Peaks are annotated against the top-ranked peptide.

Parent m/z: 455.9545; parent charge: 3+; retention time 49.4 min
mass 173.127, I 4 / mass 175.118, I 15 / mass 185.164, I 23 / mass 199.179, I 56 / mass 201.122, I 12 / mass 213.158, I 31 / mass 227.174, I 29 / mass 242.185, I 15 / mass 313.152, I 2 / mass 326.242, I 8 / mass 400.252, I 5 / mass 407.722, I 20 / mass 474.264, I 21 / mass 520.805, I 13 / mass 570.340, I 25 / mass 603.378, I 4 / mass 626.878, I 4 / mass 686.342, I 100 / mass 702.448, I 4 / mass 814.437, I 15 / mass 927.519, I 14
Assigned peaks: 175.12 (y1), 474.26 (y4), 686.34 (y6), 814.44 (y7), 407.72 (y7++), 927.52 (y8), 520.81 (y9++), 570.34 (y10++), 626.88 (y11++), 227.17 (b2), 326.24 (b3), 199.18 (a2), 185.16 (int LV-CO), 213.16 (int LV), 242.19 (int IK)
Possible identities: {"ILVLIKPDAVER": "near certain, 99%"}
Modifications: none | Chemical formula: C63H112N16O17 | Monoisotopic mass: 1364.8391 Da | Matched intensity: 93% | Cleavages seen: 8 of 11 | Observed mass: 1364.842 Da

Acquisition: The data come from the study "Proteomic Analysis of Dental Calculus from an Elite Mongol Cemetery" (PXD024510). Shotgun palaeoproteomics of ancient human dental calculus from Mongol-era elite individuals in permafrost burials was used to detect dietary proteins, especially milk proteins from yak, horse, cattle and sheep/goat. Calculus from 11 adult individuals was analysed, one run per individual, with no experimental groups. Peptides were produced with trypsin as the protease.